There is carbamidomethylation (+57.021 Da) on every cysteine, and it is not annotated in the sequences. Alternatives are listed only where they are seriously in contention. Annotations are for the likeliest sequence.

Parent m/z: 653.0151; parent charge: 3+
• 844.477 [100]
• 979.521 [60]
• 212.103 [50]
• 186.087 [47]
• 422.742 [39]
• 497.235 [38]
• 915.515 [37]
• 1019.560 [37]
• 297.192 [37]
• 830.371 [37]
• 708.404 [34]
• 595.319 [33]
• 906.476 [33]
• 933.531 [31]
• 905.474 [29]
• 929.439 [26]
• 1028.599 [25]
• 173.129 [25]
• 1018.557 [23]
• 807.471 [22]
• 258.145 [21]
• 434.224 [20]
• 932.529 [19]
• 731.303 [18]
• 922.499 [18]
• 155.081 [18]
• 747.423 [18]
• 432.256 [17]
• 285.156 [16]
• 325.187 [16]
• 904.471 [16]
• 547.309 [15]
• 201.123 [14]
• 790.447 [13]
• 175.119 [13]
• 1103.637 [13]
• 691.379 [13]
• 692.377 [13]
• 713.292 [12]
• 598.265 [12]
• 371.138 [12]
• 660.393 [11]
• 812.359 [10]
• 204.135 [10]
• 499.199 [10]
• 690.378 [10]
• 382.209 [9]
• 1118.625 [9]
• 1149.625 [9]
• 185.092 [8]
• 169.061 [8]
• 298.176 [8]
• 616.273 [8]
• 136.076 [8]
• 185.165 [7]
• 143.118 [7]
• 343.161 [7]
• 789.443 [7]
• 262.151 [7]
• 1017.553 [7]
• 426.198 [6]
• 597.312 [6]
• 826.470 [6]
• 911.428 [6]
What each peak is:
204.135: y2 +GK
434.224: y4 +TE
547.309: y5 +L
660.393: y6 +L
747.423: y7 +S
844.477: y8 +P
422.742: y8^2
915.515: y9 +A
1028.599: y10 +I
616.273: b5
731.303: b6 +D
830.371: b7 +V
929.439: b8 +V
826.470: y8-H2O
371.138: b3-H2O
499.199: b4-H2O
598.265: b5-H2O
713.292: b6-H2O
812.359: b7-H2O
911.428: b8-H2O
298.176: int PSL
343.161: int QVD
Top hit: EMQQVDVVIAPSLLTEGK (prob. 0.99)
PTMs: none
Elemental formula: C85H145N21O29S
Monoisotopic mass: 1956.0238 Da
Explained intensity: 35%
Bond coverage: 11 of 17
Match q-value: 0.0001
From protein: IMP dehydrogenase subunit (guaB, P73853)
Organism: Synechocystis sp.
Measured neutral mass: 1956.023 Da
Order taken from the database: E1-V5, T15-E16, G17-K18

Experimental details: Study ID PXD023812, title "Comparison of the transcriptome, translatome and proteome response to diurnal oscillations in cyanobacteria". Sample origin: Synechocystis sp. PCC 6803 substr. GT-I. Sample conditions: strain: PCC 6803 substrain GT-I; material: cells; medium: BG-11; setting: turbidostat photobioreactor, artificial day-night light regime, 7% CO2. Protease: trypsin. Instrument: Q Exactive HF (fragmentation by HCD).